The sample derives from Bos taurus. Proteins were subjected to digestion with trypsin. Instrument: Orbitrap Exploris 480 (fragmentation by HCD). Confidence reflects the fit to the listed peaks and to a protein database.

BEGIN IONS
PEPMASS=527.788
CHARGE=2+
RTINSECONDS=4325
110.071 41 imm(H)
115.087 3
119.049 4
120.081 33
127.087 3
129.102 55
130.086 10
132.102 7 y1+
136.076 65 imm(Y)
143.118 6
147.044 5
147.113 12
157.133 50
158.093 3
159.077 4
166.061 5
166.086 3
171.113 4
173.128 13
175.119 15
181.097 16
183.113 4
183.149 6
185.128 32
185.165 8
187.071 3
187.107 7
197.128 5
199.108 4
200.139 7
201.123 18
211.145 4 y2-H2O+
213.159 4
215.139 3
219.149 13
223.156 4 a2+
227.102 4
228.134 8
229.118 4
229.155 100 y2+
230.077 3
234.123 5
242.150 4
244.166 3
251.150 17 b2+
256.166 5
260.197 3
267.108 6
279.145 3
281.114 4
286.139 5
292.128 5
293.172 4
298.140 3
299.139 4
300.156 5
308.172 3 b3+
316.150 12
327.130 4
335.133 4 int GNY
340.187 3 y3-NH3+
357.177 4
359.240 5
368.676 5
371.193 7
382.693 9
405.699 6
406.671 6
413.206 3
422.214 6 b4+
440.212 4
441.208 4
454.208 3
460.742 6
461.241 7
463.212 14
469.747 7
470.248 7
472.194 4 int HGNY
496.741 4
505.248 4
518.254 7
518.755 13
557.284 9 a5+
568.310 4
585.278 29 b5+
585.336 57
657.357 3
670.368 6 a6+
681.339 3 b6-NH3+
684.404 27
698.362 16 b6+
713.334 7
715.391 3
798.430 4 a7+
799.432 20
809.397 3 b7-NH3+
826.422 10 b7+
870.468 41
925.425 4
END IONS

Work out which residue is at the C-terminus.
Leucine or isoleucine, i.e. L/I.

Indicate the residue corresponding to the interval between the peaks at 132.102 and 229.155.
The gap equals 97.053 and corresponds to proline (P), which has a residue mass of 97.053.

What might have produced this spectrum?
LHGNYLQPL - 0.99

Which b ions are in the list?
b2, b3, b4, b5, b6 and b7.

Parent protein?
Sodium/potassium-transporting ATPase subunit beta-3 (ATP1B3, Q3T0C6), residues 222 to 230.